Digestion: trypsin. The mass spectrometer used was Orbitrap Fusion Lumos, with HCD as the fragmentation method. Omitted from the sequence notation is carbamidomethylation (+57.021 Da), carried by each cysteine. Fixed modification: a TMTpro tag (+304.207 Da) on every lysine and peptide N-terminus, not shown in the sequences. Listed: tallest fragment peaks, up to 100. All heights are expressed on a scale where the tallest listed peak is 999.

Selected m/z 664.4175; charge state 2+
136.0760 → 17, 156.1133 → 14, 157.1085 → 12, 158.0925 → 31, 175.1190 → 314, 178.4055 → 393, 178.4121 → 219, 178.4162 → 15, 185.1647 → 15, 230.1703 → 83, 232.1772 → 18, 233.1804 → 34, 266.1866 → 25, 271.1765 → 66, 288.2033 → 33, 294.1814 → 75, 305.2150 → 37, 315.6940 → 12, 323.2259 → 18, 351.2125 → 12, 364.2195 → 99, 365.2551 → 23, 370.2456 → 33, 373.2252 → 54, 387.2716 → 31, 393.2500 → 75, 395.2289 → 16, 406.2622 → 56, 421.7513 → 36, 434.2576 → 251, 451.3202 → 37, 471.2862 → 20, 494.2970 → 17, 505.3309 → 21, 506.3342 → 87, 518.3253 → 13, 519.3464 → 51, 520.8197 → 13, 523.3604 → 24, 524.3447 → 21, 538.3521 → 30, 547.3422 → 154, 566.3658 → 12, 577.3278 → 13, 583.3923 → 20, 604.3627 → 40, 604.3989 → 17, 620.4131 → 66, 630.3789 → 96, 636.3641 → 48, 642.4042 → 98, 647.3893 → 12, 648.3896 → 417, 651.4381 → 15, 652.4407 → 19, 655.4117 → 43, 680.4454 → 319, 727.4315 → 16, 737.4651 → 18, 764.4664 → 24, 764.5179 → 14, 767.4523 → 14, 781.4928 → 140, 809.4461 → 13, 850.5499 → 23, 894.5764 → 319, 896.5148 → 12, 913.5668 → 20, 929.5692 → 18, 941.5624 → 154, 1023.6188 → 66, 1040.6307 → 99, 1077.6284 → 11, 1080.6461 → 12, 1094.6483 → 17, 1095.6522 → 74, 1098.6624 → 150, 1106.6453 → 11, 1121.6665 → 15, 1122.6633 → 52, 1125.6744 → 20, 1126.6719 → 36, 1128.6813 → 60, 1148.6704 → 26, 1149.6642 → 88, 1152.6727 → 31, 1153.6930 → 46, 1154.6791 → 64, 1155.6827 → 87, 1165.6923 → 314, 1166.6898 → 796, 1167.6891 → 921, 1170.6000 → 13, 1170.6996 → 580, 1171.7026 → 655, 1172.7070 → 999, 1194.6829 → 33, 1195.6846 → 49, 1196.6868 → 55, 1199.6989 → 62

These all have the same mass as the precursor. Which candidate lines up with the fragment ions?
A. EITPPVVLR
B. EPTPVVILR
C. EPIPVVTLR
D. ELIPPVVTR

A, namely EITPPVVLR. Tally of matched b and y ions: 12 for A, 6 for B, 6 for C and 6 for D.

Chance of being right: 0.99
Ion assignments: {"b3": 648.3896, "y8": 894.5764, "y6": 680.4454, "y1": 175.1190, "b1": 434.2576, "b6": 941.5624, "b2": 547.3422, "y7": 781.4928, "b7": 1040.6307, "b3-H2O": 630.3789, "int. PPVVL": 506.3342, "int. PPVV": 393.2500, "int. PPV": 294.1814, "y2-NH3": 271.1765, "a1": 406.2622, "a2": 519.3464, "prec-H2O^2": 655.4117, "intact tag": 305.2150, "y2": 288.2033, "y3-NH3": 370.2456, "y3": 387.2716, "y1-NH3": 158.0925, "y7-NH3": 764.4664, "a6": 913.5668, "y5": 583.3923, "b4-H2O": 727.4315, "int. TPPV": 395.2289, "y1-H2O": 157.1085, "y5-NH3": 566.3658}